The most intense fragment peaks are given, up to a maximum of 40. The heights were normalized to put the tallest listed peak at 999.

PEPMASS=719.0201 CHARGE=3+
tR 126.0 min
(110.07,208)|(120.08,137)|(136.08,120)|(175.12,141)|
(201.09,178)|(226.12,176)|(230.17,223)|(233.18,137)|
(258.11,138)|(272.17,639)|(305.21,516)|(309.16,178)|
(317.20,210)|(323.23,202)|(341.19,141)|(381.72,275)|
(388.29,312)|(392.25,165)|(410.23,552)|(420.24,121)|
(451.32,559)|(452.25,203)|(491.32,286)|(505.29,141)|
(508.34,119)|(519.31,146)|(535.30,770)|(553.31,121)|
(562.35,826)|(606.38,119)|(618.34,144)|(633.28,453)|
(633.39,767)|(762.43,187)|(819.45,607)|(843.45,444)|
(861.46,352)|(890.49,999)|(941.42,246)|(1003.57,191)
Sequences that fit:
  (+304.21)-SVAAEGALLPQT(+79.97)PPS(+79.97)PR, 99%
Calculated mass: 2154.0448 Da
Error: -2.9 ppm
Intensity explained: 60%
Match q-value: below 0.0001
Protein's organism: Homo sapiens
Precursor neutral mass: 2154.038 Da
Stretches of unproven order: L9-T12, P13-S15
Peak annotations:
(110.07,208) <?>|(120.08,137) <?>|(136.08,120) <?>|(175.12,141) <y1>|
(201.09,178) <int(AE)>|(226.12,176) <int(PQ)>|(230.17,223) <?>|(233.18,137) <?>|
(258.11,138) <int(AEG)>|(272.17,639) <y2>|(305.21,516) <intact tag>|(309.16,178) <?>|
(317.20,210) <?>|(323.23,202) <?>|(341.19,141) <y3-H3PO4>|(381.72,275) <?>|
(388.29,312) <?>|(392.25,165) <b1>|(410.23,552) <?>|(420.24,121) <?>|
(451.32,559) <?>|(452.25,203) <?>|(491.32,286) <b2>|(505.29,141) <?>|
(508.34,119) <?>|(519.31,146) <?>|(535.30,770) <y5-H3PO4>|(553.31,121) <?>|
(562.35,826) <b3>|(606.38,119) <?>|(618.34,144) <?>|(633.28,453) <y5>|
(633.39,767) <b4>|(762.43,187) <b5>|(819.45,607) <b6>|(843.45,444) <?>|
(861.46,352) <?>|(890.49,999) <b7>|(941.42,246) <y8-H3PO4>|(1003.57,191) <b8>

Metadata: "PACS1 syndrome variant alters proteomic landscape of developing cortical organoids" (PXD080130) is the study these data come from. The sample is from Homo sapiens. Sample conditions: material: cortical organoids. Enzymatic digestion was performed using trypsin. These are HCD spectra acquired on Orbitrap Fusion Lumos.